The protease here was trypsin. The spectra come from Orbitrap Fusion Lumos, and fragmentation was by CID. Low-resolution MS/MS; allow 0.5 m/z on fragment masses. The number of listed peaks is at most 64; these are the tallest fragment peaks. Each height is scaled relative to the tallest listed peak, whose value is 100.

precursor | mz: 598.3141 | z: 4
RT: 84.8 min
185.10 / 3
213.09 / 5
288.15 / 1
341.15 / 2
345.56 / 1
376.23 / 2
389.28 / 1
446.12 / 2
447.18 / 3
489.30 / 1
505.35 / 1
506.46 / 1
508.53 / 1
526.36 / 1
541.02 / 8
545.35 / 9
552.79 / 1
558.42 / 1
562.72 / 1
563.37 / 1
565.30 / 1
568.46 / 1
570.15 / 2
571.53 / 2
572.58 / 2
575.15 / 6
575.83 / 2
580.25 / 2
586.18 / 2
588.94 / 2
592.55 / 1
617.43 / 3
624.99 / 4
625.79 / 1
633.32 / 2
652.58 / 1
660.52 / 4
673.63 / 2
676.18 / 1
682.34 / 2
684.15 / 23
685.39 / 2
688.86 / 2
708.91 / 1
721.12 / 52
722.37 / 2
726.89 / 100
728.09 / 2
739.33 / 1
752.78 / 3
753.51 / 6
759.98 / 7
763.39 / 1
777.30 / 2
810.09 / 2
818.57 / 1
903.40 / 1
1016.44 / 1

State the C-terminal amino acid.
Residue: arginine (R).

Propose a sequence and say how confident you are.
LVQAEYWHDPIK[TMT6plex]EDVYR
ID confidence: high

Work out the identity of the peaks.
{"185.10": "a2", "213.09": "b2", "617.43": "y12^3", "624.99": "y8^2", "660.52": "y13^3", "684.15": "y14^3", "721.12": "y15-H2O^3 or y15-NH3^3", "726.89": "y15^3", "759.98": "y16^3"}

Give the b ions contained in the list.
b2.

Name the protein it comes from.
Palmitoyl-protein thioesterase 1 (PPT1, P50897), residues 180 to 196.